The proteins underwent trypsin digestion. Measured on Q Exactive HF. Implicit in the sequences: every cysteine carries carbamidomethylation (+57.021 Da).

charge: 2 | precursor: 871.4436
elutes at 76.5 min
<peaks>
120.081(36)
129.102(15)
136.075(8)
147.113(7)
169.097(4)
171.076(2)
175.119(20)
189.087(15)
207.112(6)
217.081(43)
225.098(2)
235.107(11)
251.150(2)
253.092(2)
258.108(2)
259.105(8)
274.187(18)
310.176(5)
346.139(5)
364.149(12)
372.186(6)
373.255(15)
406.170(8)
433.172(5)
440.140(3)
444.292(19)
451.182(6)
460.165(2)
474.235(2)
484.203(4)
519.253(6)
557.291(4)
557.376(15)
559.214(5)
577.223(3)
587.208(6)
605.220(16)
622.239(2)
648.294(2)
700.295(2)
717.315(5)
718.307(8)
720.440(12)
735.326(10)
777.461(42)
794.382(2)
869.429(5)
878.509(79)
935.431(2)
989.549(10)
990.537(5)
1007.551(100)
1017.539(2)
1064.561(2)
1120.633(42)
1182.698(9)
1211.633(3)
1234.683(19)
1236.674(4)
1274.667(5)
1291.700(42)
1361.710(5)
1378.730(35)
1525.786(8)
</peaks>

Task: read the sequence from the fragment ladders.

The uncharged mass of the precursor at m/z 871.4436 (2+) is 1740.873 Da.

y series (read from the C-terminus; start 19.018, water plus a proton):
y1 175.119: +156.101 = R
y2 274.187: +99.068 = V
y3 373.255: +99.068 = V
y4 444.292: +71.037 = A
y5 557.376: +113.084 = L/I
y6 720.440: +163.064 = Y
y7 777.461: +57.021 = G
y8 878.509: +101.048 = T
y9 1007.551: +129.042 = E
y10 1120.633: +113.082 = L/I
y11 1234.683: +114.050 = N
y12 1291.700: +57.017 = G
y13 1378.730: +87.030 = S
y14 1525.786: +147.056 = F
From the final y ion to the whole peptide (MH+): 216.09 = a gap that could be D + T, or E + S

In the b series, reading runs from the N-terminus and begins at a proton (1.007):
b2 217.081: +216.074 = a gap that could be D + T, or E + S
b3 364.149: +147.068 = F
b4 451.182: +87.033 = S
b6 622.239: +171.057 = a gap that could be G + N
b7 735.326: +113.087 = L/I

Reading, N- to C-terminus: <gap 216.074>FSGNLETGYLAVVR (unresolved stretches are given as masses). Leu and Ile weigh the same, so both are written L.

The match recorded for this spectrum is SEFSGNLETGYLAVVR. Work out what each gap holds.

216.074: SE, 216.075 by calculation
Its calculated mass is 1740.868 Da, and the precursor gives 1740.873.

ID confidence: very high, 99%
Fragment annotation:
120.08  Imm-F
136.08  Imm-Y
175.12  y(1)
189.09  a(2)
207.11  FS-CO internal
217.08  b(2)
235.11  FS internal
259.11  SGN internal
274.19  y(2)
346.14  b(3)-H2O
364.15  b(3)
372.19  SGNL internal
373.26  y(3)
406.17  FSGN internal
433.17  b(4)-H2O
444.29  y(4)
451.18  b(4)
557.38  y(5)
605.22  b(6)-NH3
622.24  b(6)
717.32  b(7)-H2O
718.31  b(7)-NH3
720.44  y(6)
735.33  b(7)
777.46  y(7)
878.51  y(8)
1007.55  y(9)
1120.63  y(10)
1234.68  y(11)
1274.67  y(12)-NH3
1291.70  y(12)
1361.71  y(13)-NH3
1378.73  y(13)
1525.79  y(14)